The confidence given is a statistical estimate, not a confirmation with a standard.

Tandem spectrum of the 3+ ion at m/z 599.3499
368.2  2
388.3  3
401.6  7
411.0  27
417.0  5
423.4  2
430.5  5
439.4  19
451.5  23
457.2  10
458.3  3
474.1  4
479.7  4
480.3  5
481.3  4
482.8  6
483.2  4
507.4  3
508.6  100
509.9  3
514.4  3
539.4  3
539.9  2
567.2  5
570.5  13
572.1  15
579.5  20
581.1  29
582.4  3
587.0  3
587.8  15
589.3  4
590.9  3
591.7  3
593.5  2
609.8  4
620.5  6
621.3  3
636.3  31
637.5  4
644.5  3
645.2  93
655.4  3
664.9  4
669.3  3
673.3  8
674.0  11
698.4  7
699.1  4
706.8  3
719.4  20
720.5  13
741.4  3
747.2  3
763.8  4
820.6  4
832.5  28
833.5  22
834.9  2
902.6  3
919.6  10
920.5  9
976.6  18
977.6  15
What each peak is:
mz,ion
508.6,y2
579.5,y3
636.3,y4
820.6,y6
411.0,y6²⁺
439.4,y7²⁺
539.4,y9²⁺
620.5,b6
719.4,b7
832.5,b8
919.6,b9
976.6,b10
581.1,b12²⁺
645.2,b14²⁺
572.1,b12-H2O²⁺
451.5,y1 or b9-H2O²⁺
621.3,b6 13C
Candidate peptides:
  [Acetyl]-AGPRPVVLSGPSGAGK[TMTpro] (prob. 99%)
Chemical formula: C73[13C]7H135N21[15N]2O23
Precursor mass error: +0.1 ppm
Explained intensity: 64%
Bond coverage: 8 of 15
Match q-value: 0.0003
Source protein: Guanylate kinase (Guk1, Q64520)
Location: 2-17
Organism: Mus musculus
Neutral mass: 1795.028 Da
Stretches of unproven order: A1-V6, P11-S12, G15-K16

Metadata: The sample was taken from Mus musculus. Sample details: material: retina; mixed conditions: nine mouse strains at 4, 12 and 18 months, both sexes, plus pooled carrier channel. The proteins underwent trypsin digestion. Acquired on Orbitrap Eclipse with CID. Expect fragment mass errors of up to 0.5 m/z.